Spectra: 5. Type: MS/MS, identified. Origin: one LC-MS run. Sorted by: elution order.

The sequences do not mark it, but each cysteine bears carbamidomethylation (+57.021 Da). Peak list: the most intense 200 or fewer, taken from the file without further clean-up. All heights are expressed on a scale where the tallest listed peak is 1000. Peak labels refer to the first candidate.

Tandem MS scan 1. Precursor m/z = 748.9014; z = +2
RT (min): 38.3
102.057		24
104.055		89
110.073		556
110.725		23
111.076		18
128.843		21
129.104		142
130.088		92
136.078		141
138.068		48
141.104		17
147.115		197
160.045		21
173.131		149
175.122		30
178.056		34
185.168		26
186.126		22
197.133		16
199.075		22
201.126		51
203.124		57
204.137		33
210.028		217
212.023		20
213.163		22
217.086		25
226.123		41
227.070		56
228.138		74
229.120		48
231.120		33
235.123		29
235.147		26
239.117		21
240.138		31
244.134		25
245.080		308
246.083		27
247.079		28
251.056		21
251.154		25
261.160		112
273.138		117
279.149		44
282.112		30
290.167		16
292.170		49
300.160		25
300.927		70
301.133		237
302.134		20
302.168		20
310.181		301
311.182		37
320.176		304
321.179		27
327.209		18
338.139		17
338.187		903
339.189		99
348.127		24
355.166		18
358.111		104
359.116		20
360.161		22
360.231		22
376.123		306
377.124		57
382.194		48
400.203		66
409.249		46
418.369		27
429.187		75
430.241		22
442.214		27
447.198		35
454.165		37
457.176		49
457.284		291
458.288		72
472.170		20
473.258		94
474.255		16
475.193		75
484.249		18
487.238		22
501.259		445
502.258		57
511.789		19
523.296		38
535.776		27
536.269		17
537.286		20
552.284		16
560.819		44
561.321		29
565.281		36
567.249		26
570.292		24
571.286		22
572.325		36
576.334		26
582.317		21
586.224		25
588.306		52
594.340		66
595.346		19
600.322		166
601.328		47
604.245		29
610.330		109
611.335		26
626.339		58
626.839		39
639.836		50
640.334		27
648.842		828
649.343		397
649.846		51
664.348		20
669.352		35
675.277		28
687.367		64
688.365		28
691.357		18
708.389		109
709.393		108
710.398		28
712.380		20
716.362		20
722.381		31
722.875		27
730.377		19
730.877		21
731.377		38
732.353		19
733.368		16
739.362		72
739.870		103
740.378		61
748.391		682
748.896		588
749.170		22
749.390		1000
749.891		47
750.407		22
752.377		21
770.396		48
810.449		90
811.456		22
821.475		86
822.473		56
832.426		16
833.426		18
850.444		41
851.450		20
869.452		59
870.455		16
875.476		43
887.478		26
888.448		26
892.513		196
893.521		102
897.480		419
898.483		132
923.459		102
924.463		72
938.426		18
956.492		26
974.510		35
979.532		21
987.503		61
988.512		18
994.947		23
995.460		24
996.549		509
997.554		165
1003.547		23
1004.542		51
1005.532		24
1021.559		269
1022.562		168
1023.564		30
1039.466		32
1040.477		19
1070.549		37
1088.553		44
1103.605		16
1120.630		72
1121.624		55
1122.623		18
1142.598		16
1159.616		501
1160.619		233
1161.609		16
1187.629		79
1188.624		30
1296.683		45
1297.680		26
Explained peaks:
147.115  y1 +K
310.181  y2 +Y
409.249  y3 +V
523.296  y4 +N
610.330  y5 +S
810.449  y7 +TV
897.480  y8 +S
996.549  y9 +V
1159.616  y10 +Y
1296.683  y11 +H
648.842  y11++
201.126  b2 +SI
338.187  b3 +H
501.259  b4 +Y
600.322  b5 +V
887.478  b8 +STV
974.510  b9 +S
1088.553  b10 +N
1187.629  b11 +V
129.104  y1-H2O
130.088  y1-NH3
292.170  y2-H2O
979.532  y9-NH3
1142.598  y10-NH3
639.836  y11-H2O++
320.176  b3-H2O
582.317  b5-H2O
669.352  b6-H2O
770.396  b7-H2O
956.492  b9-H2O
1070.549  b10-H2O
535.776  b10-H2O++
536.269  b10-NH3++
173.131  a2
473.258  a4
572.325  a5
251.154  IH internal
273.138  HY-CO internal
301.133  HY internal
400.203  HYV internal
487.238  HYVS internal
110.073  imm(H)
136.078  imm(Y)
111.076  imm(H) isotope
302.134  HY internal isotope
311.182  y2 isotope
321.179  b3-H2O isotope
339.189  b3 isotope
502.258  b4 isotope
601.328  b5 isotope
611.335  y5 isotope
640.334  y11-H2O++ isotope
649.343  y11++ isotope
649.846  y11++ 2nd isotope
811.456  y7 isotope
898.483  y8 isotope
997.554  y9 isotope
1160.619  y10 isotope
1188.624  b11 isotope
1297.680  y11 isotope
Suggested sequence: SIHYVSTVSNVYK
Estimated confidence: 0.99
Modifications: none

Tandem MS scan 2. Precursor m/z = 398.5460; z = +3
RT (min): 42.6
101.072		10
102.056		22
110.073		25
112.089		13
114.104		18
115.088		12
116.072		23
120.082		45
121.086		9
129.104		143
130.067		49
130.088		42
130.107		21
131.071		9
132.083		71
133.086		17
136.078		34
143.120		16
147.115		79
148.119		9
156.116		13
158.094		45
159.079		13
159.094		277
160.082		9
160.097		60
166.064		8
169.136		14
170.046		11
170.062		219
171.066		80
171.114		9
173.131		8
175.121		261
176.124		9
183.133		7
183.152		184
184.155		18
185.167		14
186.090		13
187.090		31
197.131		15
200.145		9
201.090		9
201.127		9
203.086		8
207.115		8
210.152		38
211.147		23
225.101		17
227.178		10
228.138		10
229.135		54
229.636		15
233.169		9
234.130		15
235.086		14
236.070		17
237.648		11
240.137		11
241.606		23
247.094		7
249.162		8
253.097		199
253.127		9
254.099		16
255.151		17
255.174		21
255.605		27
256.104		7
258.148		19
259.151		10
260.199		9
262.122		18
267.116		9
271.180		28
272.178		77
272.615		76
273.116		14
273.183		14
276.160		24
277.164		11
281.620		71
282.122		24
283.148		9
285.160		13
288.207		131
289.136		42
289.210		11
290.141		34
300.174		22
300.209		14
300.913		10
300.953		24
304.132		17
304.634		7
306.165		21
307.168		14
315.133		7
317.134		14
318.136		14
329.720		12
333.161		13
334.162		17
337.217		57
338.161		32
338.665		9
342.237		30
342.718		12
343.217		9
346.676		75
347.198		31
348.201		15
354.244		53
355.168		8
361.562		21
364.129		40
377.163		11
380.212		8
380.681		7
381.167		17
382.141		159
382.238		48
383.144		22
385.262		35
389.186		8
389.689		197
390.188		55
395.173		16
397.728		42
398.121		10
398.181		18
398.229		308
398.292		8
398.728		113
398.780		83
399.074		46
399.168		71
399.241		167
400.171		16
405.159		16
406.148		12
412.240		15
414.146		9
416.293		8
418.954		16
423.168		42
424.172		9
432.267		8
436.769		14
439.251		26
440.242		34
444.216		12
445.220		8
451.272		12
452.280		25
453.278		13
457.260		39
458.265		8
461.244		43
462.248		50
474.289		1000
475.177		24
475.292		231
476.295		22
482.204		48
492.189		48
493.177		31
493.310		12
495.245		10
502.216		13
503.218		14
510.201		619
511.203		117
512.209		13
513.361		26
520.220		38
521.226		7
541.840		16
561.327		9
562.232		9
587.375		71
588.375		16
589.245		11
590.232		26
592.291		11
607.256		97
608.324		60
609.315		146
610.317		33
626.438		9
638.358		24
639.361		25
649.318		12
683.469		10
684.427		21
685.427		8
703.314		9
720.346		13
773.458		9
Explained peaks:
175.121  y1 +R
288.207  y2 +I
474.289  y3 +W
237.648  y3++
587.375  y4 +I
684.427  y5 +P
342.718  y5++
253.097  b2 +DH
382.141  b3 +E
510.201  b4 +Q
255.605  b4++
607.256  b5 +P
304.132  b5++
720.346  b6 +I
158.094  y1-NH3
271.180  y2-NH3
457.260  y3-NH3
229.135  y3-NH3++
235.086  b2-H2O
364.129  b3-H2O
492.189  b4-H2O
493.177  b4-NH3
247.094  b4-NH3++
589.245  b5-H2O
590.232  b5-NH3
703.314  b6-NH3
225.101  a2
482.204  a4
183.152  PI-CO internal
211.147  PI internal
272.178  IW-CO internal
300.174  IW internal
355.168  EQP internal
377.163  HEQ-H2O internal
395.173  HEQ internal
101.072  imm(Q)
102.056  imm(E)
110.073  imm(H)
112.089  imm(R-NH3)
159.094  imm(W)
160.097  imm(W) isotope
176.124  y1 isotope
184.155  PI-CO internal isotope
229.636  y3-NH3++ isotope
254.099  b2 isotope
256.104  b4++ isotope
273.183  IW-CO internal isotope
289.210  y2 isotope
304.634  b5++ isotope
343.217  y5++ isotope
383.144  b3 isotope
458.265  y3-NH3 isotope
475.292  y3 isotope
476.295  y3 2nd isotope
511.203  b4 isotope
512.209  b4 2nd isotope
588.375  y4 isotope
685.427  y5 isotope
Suggested sequence: DHEQPIWIR
Estimated confidence: 0.99
Modifications: none

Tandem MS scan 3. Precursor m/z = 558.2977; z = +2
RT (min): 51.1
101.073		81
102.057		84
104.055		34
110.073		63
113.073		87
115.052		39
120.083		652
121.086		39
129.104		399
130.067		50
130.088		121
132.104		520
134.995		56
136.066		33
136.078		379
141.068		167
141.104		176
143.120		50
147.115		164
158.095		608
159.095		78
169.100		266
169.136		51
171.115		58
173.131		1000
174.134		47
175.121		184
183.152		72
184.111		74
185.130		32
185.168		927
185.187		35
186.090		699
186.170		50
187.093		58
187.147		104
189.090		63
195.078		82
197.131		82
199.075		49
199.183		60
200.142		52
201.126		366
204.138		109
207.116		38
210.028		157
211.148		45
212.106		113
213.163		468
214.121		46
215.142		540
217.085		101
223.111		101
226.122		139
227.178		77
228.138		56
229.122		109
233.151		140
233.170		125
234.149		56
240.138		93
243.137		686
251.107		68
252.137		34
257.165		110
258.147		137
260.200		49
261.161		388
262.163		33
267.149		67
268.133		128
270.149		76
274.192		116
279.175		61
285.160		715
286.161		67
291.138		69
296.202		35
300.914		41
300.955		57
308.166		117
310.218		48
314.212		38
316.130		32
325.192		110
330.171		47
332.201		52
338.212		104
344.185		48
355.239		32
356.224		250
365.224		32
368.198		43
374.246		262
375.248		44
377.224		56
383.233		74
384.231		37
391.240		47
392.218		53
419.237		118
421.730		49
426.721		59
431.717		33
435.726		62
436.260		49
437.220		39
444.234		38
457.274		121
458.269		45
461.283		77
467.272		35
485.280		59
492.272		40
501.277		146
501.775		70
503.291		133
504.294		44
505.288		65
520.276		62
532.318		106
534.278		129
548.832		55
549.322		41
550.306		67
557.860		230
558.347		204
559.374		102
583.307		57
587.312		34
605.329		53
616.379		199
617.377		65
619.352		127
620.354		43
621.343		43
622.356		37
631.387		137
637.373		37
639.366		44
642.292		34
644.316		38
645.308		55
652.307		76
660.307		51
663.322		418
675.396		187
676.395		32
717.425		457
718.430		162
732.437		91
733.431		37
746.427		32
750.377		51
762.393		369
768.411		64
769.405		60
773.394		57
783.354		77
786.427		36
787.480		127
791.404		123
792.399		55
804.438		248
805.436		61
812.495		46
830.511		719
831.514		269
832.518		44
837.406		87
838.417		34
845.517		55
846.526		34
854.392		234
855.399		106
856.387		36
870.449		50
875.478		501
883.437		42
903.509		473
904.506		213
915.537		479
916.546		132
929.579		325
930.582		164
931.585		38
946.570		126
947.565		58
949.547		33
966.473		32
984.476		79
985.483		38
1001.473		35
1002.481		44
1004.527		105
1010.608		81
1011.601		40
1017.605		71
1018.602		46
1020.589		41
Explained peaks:
132.104  y1 +L
233.151  y2 +T
791.404  y6
501.277  y8++ +PL
212.106  b2 +NP
325.192  b3 +L
639.366  b5 +KW
768.411  b6 +E
883.437  b7 +D
215.142  y2-H2O
330.171  y3-H2O
773.394  y6-H2O
444.234  y7-NH3++
492.272  y8-H2O++
195.078  b2-NH3
308.166  b3-NH3
436.260  b4-NH3
966.473  b8-H2O
184.111  a2
102.057  imm(E)
159.095  imm(W)
501.775  y8++ isotope
Suggested sequence: NPLKWEDTL
Estimated confidence: 0.90
Modifications: none
Likely co-fragmented peptide: NAVLTLELGGK (2+, m/z 557.84): y1 147.115, b2 186.090, y2 204.138, y3 261.161, b3 285.160, y4 374.246, y5 503.291, y6 616.379, y7 717.425, y8 830.511, y9 929.579

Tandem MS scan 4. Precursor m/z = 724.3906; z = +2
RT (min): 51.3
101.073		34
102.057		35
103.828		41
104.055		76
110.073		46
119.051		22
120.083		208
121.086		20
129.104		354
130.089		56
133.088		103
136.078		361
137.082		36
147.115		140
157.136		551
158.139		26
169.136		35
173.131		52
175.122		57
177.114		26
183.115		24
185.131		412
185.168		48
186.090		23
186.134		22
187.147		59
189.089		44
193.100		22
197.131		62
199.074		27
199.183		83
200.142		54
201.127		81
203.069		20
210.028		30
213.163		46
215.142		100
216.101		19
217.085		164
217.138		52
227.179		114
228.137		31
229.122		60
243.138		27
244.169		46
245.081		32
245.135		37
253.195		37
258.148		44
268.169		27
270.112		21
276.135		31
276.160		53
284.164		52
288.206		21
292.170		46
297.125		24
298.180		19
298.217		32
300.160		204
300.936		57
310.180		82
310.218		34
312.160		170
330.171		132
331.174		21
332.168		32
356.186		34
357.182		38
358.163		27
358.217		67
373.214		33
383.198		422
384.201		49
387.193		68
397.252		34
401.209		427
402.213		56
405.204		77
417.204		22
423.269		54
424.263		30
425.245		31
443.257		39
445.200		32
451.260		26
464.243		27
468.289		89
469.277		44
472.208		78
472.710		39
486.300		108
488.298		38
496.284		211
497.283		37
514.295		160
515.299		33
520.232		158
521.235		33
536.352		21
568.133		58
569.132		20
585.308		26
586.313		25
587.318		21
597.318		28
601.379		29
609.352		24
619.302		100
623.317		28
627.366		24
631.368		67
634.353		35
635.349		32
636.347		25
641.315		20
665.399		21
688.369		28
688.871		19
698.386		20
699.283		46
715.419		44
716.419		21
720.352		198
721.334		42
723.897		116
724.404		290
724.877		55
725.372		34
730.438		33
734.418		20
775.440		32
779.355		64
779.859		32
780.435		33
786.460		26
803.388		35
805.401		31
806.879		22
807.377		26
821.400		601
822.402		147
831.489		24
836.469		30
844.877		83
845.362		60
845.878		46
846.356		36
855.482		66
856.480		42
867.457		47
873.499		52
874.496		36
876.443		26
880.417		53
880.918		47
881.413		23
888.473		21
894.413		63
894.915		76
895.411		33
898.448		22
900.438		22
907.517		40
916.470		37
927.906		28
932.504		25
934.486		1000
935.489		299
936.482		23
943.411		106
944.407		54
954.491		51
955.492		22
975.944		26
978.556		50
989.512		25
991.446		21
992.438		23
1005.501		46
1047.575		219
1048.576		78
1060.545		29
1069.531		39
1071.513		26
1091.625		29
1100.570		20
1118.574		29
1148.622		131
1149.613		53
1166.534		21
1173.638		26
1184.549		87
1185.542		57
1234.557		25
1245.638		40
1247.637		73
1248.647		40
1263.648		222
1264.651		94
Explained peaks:
147.115  y1 +K
276.160  y2 +E
405.204  y3 +E
520.232  y4 +D
619.302  y5 +V
720.352  y6 +T
821.400  y7 +T
934.486  y8 +I
1047.575  y9 +I
1148.622  y10 +T
1263.648  y11 +D
185.131  b2 +AL
300.160  b3 +D
401.209  b4 +T
514.295  b5 +I
129.104  y1-H2O
130.089  y1-NH3
258.148  y2-H2O
387.193  y3-H2O
803.388  y7-H2O
916.470  y8-H2O
1245.638  y11-H2O
623.317  y11-H2O++
383.198  b4-H2O
496.284  b5-H2O
157.136  a2
373.214  a4
486.300  a5
173.131  TV-CO internal
183.115  TV-H2O internal
187.147  TI-CO internal
189.089  DT-CO internal
197.131  TI-H2O internal
199.074  DT-H2O internal
199.183  II-CO internal
201.127  TV internal
215.142  TI internal
217.085  DT internal
227.179  II internal
229.122  LD internal
245.081  DE internal
312.160  LDT-H2O internal
330.171  LDT internal
417.204  TTVD internal
443.257  LDTI internal
445.200  TVDE internal
102.057  imm(E)
158.139  a2 isotope
186.134  b2 isotope
331.174  LDT internal isotope
384.201  b4-H2O isotope
402.213  b4 isotope
497.283  b5-H2O isotope
515.299  b5 isotope
521.235  y4 isotope
822.402  y7 isotope
935.489  y8 isotope
1048.576  y9 isotope
1264.651  y11 isotope
Suggested sequence: ALDTIITTVDEEK
Estimated confidence: 0.99
Modifications: none
Likely co-fragmented peptide: KYPVLNASIDDSSDEIIYK (3+, m/z 724.05): b2 292.170, y2 310.180, y3 423.269, y4 536.352, b5 601.379, y5 665.399, b6 715.419, b7 786.460, y7 867.457, b8 873.499, y8 954.491, y10 1184.549

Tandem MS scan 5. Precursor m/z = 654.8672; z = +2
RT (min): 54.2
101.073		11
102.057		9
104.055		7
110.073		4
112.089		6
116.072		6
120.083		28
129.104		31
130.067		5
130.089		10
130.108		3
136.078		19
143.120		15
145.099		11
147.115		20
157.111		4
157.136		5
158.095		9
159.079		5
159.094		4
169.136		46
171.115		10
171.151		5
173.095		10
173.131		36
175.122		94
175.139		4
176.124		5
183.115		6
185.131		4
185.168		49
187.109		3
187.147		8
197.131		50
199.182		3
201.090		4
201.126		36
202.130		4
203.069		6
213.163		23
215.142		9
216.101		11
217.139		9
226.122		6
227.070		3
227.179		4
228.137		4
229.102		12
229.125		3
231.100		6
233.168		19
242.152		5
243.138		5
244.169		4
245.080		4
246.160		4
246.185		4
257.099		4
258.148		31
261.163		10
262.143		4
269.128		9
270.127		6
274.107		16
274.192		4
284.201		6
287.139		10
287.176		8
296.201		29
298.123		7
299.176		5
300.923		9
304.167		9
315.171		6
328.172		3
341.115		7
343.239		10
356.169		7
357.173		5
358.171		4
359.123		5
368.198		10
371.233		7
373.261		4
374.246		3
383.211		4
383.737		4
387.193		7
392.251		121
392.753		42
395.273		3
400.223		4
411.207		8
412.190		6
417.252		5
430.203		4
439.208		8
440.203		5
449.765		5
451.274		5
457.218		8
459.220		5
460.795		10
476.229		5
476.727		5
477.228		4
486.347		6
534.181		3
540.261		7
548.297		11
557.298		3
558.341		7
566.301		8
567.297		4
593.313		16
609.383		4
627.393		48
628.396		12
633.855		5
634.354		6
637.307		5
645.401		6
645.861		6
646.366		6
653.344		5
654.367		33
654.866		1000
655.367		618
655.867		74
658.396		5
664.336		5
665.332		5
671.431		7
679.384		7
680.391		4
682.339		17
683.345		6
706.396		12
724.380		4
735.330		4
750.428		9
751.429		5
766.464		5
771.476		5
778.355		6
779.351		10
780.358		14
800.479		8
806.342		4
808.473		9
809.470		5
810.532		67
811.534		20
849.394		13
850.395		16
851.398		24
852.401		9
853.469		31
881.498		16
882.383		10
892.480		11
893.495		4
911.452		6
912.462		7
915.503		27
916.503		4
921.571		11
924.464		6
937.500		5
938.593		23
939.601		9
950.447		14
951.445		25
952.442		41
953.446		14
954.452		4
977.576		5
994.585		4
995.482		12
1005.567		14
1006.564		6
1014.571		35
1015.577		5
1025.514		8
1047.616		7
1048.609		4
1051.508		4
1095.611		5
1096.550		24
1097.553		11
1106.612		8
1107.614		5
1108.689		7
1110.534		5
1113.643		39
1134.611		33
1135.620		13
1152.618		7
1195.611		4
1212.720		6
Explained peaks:
175.122  y1 +R
304.167  y2 +E
417.252  y3 +I
627.393  y5 +PL
392.251  y6++ +R
449.765  y7++ +D
298.123  b2 +(pyro)-QW
411.207  b3 +L
682.339  b5 +DR
892.480  b7 +PL
1005.567  b8 +I
1134.611  b9 +E
157.111  y1-H2O
158.095  y1-NH3
287.139  y2-NH3
400.223  y3-NH3
609.383  y5-H2O
766.464  y6-NH3
383.737  y6-NH3++
881.498  y7-NH3
994.585  y8-NH3
664.336  b5-H2O
270.127  a2
383.211  a3
977.576  a8
1106.612  a9
645.861  p-H2O++
654.866  p++
101.073  imm(Q)
102.057  imm(E)
112.089  imm(R-NH3)
159.094  imm(W)
176.124  y1 isotope
392.753  y6++ isotope
628.396  y5 isotope
646.366  p-H2O++ isotope
655.367  p++ isotope
655.867  p++ 2nd isotope
683.345  b5 isotope
1006.564  b8 isotope
1107.614  a9 isotope
1135.620  b9 isotope
Suggested sequence: (pyro)-QWLDRPLIER
Estimated confidence: 0.99
Modifications: cyclisation to pyroglutamate on the N-terminus
Likely co-fragmented peptide: IVATAEALFMDK (2+, m/z 654.86): y1 147.115, b2 213.163, y2 262.143, b3 284.201, y5 653.344, y6 724.380, y8 924.464, y9 1025.514, y10 1096.550

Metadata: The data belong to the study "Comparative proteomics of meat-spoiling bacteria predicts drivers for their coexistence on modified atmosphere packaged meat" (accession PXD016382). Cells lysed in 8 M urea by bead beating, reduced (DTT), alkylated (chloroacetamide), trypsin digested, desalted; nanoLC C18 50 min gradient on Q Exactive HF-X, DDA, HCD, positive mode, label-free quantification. The sample: material: bacterial cells; medium: meat simulation medium; time: exponential growth phase. Digestion enzyme: trypsin. The spectra come from Q Exactive HF-X, and fragmentation was by HCD.